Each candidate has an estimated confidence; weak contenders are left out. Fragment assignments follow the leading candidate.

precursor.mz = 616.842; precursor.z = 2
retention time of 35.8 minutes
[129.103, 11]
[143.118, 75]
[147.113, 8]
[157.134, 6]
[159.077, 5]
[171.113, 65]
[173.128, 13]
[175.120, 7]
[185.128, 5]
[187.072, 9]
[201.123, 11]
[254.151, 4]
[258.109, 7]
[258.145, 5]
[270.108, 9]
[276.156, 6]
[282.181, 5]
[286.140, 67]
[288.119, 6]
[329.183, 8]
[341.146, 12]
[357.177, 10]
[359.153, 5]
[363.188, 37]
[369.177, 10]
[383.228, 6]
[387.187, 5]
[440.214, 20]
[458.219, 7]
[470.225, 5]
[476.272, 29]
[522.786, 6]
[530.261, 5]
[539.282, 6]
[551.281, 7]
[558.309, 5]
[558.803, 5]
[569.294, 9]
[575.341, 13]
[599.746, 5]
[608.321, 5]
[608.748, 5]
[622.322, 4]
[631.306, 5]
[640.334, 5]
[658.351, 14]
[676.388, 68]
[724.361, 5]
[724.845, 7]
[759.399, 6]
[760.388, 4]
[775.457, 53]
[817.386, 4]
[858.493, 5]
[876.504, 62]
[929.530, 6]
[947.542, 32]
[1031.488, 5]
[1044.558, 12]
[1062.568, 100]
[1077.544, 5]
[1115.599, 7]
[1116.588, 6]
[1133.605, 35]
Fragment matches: 129.103 y1-H2O | 143.118 a2 | 147.113 y1 | 159.077 AD-CO internal | 171.113 b2 | 173.128 TV-CO internal | 187.072 AD internal | 201.123 TV internal | 258.109 ADA internal | 258.145 a3 | 270.108 DAT-H2O internal | 276.156 y2 | 286.140 b3 | 288.119 DAT internal | 329.183 a4 | 357.177 b4 | 363.188 y3 | 387.187 DATV internal | 440.214 b5-H2O | 476.272 y4 | 522.786 y10-H2O++ | 539.282 b6-H2O | 558.309 y5-NH3 | 575.341 y5 | 640.334 b7-H2O | 676.388 y6 | 775.457 y7 | 858.493 y8-H2O | 876.504 y8 | 929.530 y9-H2O | 947.542 y9 | 1044.558 y10-H2O | 1062.568 y10 | 1115.599 y11-H2O | 1116.588 y11-NH3 | 1133.605 y11
Match: VADATVTVISEK - 0.99
Molecular formula: C53H93N13O20
Monoisotopic mass: 1231.6660 Da
Bonds covered: 11 of 11
From protein: Amyloid beta precursor protein binding family B member 2 (APBB2, Q92870)
Taxon: Homo sapiens
Stretches of unproven order: none

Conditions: Source species: Homo sapiens. The technique used to fragment the peptides was HCD.